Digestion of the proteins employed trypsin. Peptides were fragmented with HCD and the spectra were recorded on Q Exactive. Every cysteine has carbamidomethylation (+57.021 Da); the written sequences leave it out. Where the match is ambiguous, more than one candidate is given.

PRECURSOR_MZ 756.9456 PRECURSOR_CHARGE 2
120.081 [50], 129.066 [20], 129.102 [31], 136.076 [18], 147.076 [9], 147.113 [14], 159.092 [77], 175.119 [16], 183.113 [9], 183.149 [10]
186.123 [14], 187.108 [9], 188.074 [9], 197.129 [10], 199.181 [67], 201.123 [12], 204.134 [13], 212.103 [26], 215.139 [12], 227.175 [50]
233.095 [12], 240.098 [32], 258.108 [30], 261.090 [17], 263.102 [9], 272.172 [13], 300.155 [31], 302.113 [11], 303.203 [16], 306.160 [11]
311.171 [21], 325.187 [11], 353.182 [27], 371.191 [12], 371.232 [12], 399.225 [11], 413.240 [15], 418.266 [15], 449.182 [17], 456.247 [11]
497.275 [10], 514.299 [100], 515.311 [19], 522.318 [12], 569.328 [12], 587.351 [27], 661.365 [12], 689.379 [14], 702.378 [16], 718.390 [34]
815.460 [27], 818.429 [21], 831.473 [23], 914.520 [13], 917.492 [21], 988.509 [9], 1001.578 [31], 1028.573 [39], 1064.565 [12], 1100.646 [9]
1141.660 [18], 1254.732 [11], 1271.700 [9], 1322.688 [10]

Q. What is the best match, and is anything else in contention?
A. ILADVGLLGFPNVGK (prob. 0.99)

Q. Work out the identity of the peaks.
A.
| m/z | ion |
|---|---|
| 147.11 | y1 |
| 204.13 | y2 |
| 303.20 | y3 |
| 514.30 | y5 |
| 661.37 | y6 |
| 718.39 | y7 |
| 831.47 | y8 |
| 1001.58 | y10 |
| 1100.65 | y11 |
| 227.18 | b2 |
| 413.24 | b4 |
| 569.33 | b6 |
| 129.10 | y1-H2O |
| 186.12 | y2-H2O |
| 187.11 | y2-NH3 |
| 497.28 | y5-NH3 |
| 199.18 | a2 |
| 300.16 | int LAD |
| 311.17 | int PNV |
| 399.23 | int LADV |
| 120.08 | immonium F |
Probably mixed in: EQLINVLDTLTPR/2 at m/z 756.42, with y1 175.12, b2 258.11, y2 272.17, b3 371.19, y5 587.35, y6 702.38, y7 815.46, y9 1028.57, y10 1141.66